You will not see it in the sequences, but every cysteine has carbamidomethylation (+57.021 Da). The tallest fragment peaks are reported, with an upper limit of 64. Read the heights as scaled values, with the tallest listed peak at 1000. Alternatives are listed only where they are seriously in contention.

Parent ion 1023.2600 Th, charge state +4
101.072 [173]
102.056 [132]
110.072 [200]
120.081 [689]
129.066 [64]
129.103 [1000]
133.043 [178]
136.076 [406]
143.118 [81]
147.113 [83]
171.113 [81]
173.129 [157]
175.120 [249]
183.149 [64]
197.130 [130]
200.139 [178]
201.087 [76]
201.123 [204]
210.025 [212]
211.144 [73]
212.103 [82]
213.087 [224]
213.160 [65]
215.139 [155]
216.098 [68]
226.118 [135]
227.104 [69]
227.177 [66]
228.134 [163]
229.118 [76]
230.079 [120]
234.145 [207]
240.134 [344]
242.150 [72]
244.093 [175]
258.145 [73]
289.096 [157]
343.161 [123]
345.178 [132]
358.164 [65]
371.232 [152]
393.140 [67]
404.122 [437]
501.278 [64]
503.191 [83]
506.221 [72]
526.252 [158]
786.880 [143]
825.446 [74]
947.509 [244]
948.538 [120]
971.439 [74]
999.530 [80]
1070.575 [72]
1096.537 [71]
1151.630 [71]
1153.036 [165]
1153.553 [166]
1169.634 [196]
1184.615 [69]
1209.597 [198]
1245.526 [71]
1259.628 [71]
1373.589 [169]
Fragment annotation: 101.072: imm. Q; 102.056: a1; 129.103: y1-H2O; 133.043: imm. C(cam); 136.076: imm. Y; 147.113: y1; 234.145: y2; 240.134: b2-H2O; 258.145: b2; 343.161: QDV internal; 345.178: y3-H2O; 371.232: b3; 393.140: DNY internal; 404.122: CQD internal; 503.191: VCQD internal; 506.221: LDNY internal; 526.252: y4; 786.880: b13++; 971.439: y8; 999.530: b8; 1070.575: b9; 1151.630: b10-H2O; 1153.036: y19++; 1169.634: b10; 1209.597: y20++; 1245.526: y10; 1373.589: y11
Call: EKIEKELEAVCQDVLSLLDNYLIKNCSETQYESK selected as M+1
Reliability: 0.85
Close rivals: EKIEKELEAVCQDVLSLLDN[Deamidated]YLIKNCSETQYESK - 0.05
Modified residues: only the fixed ones | Monoisotopic mass: 4087.9970 Da | Bonds covered: 14 of 33 | Protein: 14-3-3 protein gamma (YWHAG, P61981) | Residues: 87-120 | Measured neutral mass: 4089.011 Da (M+1 peak) | Order not shown by the fragments: E1-K2, E4-E8, C11-D13, S16-I23, N25-C26, S27-Q30, Y31-E32

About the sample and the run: Sample from Homo sapiens. Sample details: material: peripheral blood mononuclear cells; treatment: untreated control; extract: nuclear proteins; method: Q Exactive LC-MS/MS. Proteolysis: trypsin. Precursor fragmentation: HCD.